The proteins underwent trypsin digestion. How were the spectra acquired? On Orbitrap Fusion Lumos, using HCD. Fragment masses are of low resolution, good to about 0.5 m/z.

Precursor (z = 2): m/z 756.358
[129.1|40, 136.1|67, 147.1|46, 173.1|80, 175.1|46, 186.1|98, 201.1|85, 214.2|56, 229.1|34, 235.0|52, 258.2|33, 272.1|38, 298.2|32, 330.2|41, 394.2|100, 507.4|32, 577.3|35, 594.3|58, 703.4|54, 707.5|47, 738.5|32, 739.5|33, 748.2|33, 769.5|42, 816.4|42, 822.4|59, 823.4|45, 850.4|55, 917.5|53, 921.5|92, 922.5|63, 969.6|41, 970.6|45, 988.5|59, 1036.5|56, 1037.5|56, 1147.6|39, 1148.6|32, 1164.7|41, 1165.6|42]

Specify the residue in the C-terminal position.
K, that is, lysine.

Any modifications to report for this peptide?
Yes (oxidation on M3).

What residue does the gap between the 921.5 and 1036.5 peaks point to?
A difference of 115.0 is observed; it matches aspartate (D), residue mass 115.0.

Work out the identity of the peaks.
{"y1": 147.1, "y4": 394.2, "y5": 507.4, "y6": 594.3, "y7": 707.5, "y8": 822.4, "y9": 921.5, "y10": 1036.5, "y11": 1164.7, "b2": 201.1, "y1-H2O": 129.1, "b3-H2O": 330.2, "a2": 173.1, "y9 13C": 922.5}

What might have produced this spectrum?
ISM(ox)QDVDLSLGSCK
Confidence in the match: 99%
Runners-up: nothing close

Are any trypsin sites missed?
It has none.

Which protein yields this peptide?
AHNAK nucleoprotein (Ahnak, E9Q616), residues 506 to 519.

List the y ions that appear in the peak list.
y1, y4, y5, y6, y7, y8, y9, y10 and y11.